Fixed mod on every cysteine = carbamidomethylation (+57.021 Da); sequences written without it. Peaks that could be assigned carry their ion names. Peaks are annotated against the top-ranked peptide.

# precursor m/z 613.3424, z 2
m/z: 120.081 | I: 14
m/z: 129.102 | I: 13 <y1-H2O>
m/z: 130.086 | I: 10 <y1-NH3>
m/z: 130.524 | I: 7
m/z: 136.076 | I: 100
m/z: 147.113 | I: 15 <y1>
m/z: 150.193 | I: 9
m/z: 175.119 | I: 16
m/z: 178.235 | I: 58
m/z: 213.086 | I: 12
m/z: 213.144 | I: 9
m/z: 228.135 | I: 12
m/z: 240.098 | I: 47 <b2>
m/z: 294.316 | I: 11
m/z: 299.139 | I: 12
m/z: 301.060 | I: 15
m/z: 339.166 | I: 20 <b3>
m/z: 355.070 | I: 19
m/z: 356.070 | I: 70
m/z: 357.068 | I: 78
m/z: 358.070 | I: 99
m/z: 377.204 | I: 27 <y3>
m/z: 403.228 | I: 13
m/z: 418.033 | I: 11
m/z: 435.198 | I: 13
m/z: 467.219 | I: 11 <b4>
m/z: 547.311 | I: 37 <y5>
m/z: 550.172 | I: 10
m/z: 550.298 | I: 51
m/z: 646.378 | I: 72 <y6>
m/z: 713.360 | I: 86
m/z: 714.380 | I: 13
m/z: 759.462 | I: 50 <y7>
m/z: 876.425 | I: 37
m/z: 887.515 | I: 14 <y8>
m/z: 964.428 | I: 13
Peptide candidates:
1) [Gln->pyro-Glu]-QQVQIVGLTEK | confident
Mods: cyclisation to pyroglutamate on the N-terminus
Chemical formula: C54H92N14O18
Monoisotopic mass: 1224.6714 Da
Error: -0.9 ppm
Share of listed intensity explained: 29%
Stretches of unproven order: Q1-Q2, G7-L8, T9-E10

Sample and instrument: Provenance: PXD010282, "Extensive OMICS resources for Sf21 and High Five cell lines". Species in the dataset: Spodoptera frugiperda and Trichoplusia ni. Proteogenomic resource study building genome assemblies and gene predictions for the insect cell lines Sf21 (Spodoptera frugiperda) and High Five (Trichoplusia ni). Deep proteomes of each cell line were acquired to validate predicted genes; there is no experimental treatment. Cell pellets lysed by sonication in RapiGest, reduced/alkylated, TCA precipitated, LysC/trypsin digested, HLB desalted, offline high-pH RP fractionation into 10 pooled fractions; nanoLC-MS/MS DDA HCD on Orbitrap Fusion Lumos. Experimental condition: strain: High Five; material: cells; extract: tryptic peptides, high pH reversed-phase prefractionated; method: MaxQuant Andromeda peak list, HCD FTMS. enzyme=trypsin. Where isotope peaks gave a fragment's charge, it was converted to its singly charged m/z.